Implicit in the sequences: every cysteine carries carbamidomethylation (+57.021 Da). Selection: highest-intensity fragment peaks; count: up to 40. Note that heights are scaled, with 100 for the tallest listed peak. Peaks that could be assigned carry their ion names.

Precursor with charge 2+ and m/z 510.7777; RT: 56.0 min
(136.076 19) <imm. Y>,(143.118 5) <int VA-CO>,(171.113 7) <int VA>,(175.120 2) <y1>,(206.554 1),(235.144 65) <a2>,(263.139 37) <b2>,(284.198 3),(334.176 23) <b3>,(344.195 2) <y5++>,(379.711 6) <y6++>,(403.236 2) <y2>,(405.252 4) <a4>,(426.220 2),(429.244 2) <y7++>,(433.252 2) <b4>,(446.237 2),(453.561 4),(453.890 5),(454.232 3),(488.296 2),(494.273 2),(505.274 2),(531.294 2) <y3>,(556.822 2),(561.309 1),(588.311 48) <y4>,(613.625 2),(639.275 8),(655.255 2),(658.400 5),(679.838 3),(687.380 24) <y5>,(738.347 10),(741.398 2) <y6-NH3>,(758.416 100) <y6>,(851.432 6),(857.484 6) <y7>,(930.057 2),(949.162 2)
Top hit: YVAVGQK[Succinyl]R
Match confidence: 0.90
Mods: succinylation on K7; Formula: C45H73N13O14; Matched intensity: 84%; Backbone bonds with an ion: 7 of 7; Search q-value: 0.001; From protein: ATP synthase subunit alpha, mitochondrial (ATP1, P07251); Residues: 240-247; Observed mass: 1019.541 Da; Peptide ends: one end was not made by the enzyme; Stretches of unproven order: none

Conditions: Organism: Saccharomyces cerevisiae. Experimental condition: material: mitochondria (mitoplasts); genotype: wild type; extract: anti-succinyllysine enrichment. Enzymatic digestion was performed using trypsin. The fragmentation method was HCD, and the measurements were made on LTQ Orbitrap Elite.